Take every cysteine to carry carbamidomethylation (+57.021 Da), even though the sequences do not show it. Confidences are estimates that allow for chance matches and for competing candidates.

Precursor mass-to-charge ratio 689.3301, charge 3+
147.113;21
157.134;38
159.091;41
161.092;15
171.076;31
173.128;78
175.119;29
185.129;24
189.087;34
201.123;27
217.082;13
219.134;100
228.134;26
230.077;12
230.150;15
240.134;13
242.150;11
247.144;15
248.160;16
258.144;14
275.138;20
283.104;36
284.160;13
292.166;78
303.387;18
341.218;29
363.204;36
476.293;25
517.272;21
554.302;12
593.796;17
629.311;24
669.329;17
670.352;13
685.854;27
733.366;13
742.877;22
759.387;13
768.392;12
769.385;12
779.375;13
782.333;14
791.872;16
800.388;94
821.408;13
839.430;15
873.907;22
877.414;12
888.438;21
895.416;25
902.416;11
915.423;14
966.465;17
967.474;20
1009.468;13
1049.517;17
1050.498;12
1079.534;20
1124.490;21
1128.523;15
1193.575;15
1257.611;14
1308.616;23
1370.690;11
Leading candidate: YKAISEELDHALNDM[Oxidation]TSI [very strong]
Mods: oxidation on M15
Elemental formula: C88H140N22O33S
Monoisotopic mass: 2064.9674 Da
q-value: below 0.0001
Fragment annotation:
  201.12 y2-H2O
  219.13 y2
  275.14 b2-NH3
  292.17 b2
  363.20 b3
  476.29 b4
  593.80 b10++
  629.31 b11++
  685.85 b12++
  742.88 b13++
  791.87 b14-NH3++
  800.39 b14++
  821.41 b7
  873.91 b15++
  915.42 b16-H2O++
  1049.52 b9
  1257.61 b11
  1370.69 b12

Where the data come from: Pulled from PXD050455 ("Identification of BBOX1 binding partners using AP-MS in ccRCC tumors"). Organism of origin: Homo sapiens. Conditions of this sample: material: cell-derived xenograft tumor; extract: HA-agarose immunoprecipitate, tryptic digest. Digestion: trypsin. Mass spectrometer Q Exactive HF, fragmentation HCD.